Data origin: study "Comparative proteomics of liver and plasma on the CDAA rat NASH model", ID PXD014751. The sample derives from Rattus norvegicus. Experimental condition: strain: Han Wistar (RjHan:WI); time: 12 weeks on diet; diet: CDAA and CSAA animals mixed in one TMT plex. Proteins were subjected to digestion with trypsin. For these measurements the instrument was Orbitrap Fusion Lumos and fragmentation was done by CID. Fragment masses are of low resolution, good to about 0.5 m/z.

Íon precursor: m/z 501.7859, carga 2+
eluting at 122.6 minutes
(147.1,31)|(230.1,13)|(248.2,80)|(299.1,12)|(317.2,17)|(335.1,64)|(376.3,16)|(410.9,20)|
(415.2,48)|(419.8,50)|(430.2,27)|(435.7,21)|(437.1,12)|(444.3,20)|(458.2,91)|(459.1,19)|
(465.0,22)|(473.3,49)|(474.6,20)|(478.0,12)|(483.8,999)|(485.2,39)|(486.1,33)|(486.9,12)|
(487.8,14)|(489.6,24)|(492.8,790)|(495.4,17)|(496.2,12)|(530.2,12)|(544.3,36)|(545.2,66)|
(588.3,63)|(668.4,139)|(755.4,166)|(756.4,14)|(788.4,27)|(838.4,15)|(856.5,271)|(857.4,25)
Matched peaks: [(147.1, "y1"), (248.2, "y2"), (335.1, "y3"), (545.2, "y5"), (458.2, "b2"), (668.4, "b4"), (755.4, "b5"), (856.5, "b6"), (492.8, "precursor-18^2"), (459.1, "b2 iso1"), (756.4, "b5 iso1"), (857.4, "b6 iso1")]
Possible sequences:
- (tmt)-VEPLSTQ - 90%
Modifications: a TMT 6/10/11-plex tag on the N-terminus; Mass error: -2.4 ppm; Explained intensity: 51%; Backbone bonds with an ion: 4 of 6; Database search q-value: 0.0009; From protein: Cytochrome P450 4F4 (Cyp4f4, P51869); Protein positions: 516-522; Order not fixed by the main ion series: V1-E2, P3-L4